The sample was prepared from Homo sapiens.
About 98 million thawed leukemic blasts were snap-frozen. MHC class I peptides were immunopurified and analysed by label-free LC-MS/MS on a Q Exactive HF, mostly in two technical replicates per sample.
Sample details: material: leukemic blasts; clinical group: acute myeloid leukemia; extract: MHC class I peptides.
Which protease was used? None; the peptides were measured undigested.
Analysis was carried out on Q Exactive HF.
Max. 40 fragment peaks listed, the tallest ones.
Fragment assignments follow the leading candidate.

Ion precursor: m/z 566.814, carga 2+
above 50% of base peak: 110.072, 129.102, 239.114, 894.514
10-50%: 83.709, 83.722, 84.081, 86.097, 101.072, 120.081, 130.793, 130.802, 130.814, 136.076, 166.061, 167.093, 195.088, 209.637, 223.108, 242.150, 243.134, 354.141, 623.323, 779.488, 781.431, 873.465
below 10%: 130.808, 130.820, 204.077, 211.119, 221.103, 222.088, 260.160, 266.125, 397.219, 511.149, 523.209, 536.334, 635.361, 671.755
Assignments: y2 260.160; y3 397.219; y6 779.488; y7 894.514; b2 239.114; b3 354.141; b5 623.323; b7 873.465; y2-18 242.150; y2-17 243.134; b2-18 221.103; a2 211.119; int. HQ 266.125; L/I immonium 86.097; Q immonium 101.072; H immonium 110.072
ID: THDLRIHQL
Match probability: 0.99
PTMs: none
Formula: C49H81N17O14
Calculated monoisotopic mass: 1131.6149 Da
Matched intensity: 57%
Bond coverage: 5 of 8
Protein: Intermembrane lipid transfer protein VPS13D (VPS13D, Q5THJ4)